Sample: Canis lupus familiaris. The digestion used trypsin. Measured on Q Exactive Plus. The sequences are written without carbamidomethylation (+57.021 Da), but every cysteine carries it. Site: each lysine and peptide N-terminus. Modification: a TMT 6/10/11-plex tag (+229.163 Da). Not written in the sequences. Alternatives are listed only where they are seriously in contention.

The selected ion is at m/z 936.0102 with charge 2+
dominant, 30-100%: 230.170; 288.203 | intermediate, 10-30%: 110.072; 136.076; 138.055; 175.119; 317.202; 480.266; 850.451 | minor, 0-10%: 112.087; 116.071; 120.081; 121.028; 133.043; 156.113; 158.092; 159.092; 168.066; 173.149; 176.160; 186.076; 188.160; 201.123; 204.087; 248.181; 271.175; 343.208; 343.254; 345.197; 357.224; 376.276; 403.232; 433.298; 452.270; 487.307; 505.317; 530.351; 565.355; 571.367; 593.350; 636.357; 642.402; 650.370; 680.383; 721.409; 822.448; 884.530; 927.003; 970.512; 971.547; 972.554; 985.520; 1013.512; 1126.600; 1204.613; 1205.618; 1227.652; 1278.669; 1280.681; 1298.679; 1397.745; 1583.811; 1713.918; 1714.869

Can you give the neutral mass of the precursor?
It is 1870.006 Da, since (m/z − 1.00728) × 2 gives that value.

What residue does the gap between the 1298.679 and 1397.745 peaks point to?
The difference is 99.066, which corresponds to valine (V), residue mass 99.068.

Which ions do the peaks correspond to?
{"112.087": "imm. R-NH3", "136.076": "imm. Y", "158.092": "y1-NH3", "175.119": "y1", "230.170": "tag ion", "271.175": "y2-NH3", "288.203": "y2", "317.202": "b1", "403.232": "y3", "452.270": "a2", "480.266": "b2", "565.355": "a3", "593.350": "b3", "650.370": "b4", "721.409": "b5", "850.451": "b6", "927.003": "precursor-H2O 2+", "985.520": "a7", "1013.512": "b7", "1126.600": "b8", "1204.613": "y11-NH3", "1227.652": "b9", "1278.669": "y12", "1280.681": "b10-H2O", "1298.679": "b10", "1397.745": "b11", "1583.811": "b13"}

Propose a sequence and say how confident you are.
* SYLGAEYITAVAN(+0.98)LR 99%

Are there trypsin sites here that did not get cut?
It has none.